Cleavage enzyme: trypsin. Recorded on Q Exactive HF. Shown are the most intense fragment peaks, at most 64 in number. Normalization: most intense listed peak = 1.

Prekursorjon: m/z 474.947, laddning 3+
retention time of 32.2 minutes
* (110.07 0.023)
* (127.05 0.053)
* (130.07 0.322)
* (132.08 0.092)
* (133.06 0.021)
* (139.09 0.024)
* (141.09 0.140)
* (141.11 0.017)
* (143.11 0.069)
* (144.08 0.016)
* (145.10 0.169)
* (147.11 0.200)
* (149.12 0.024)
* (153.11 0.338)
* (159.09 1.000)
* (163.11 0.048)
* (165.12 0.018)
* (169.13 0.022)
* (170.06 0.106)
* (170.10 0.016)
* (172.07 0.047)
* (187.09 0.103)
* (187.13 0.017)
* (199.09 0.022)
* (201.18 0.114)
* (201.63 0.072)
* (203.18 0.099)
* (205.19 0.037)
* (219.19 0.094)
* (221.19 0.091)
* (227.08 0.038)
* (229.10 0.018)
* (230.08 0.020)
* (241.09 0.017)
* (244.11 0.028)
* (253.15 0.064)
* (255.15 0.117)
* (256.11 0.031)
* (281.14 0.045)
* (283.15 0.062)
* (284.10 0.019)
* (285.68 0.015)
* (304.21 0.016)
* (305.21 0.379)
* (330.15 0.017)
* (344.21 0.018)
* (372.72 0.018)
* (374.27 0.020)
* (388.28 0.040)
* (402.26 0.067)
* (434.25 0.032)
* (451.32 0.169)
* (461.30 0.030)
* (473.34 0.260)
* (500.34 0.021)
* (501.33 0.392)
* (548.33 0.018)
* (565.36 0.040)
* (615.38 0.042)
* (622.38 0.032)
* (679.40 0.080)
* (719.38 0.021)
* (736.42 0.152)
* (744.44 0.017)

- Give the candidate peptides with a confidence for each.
  (+304.21)-PVWGGGNK(+304.21)
How sure: 0.99

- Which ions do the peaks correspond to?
  159.09 -> Imm-W, 172.07 -> int. GGG, 305.21 -> cleaved tag, 374.27 -> a1, 402.26 -> b1, 451.32 -> y1, 473.34 -> a2, 501.33 -> b2, 548.33 -> y2-NH3, 565.36 -> y2, 622.38 -> y3, 679.40 -> y4, 736.42 -> y5, 744.44 -> b4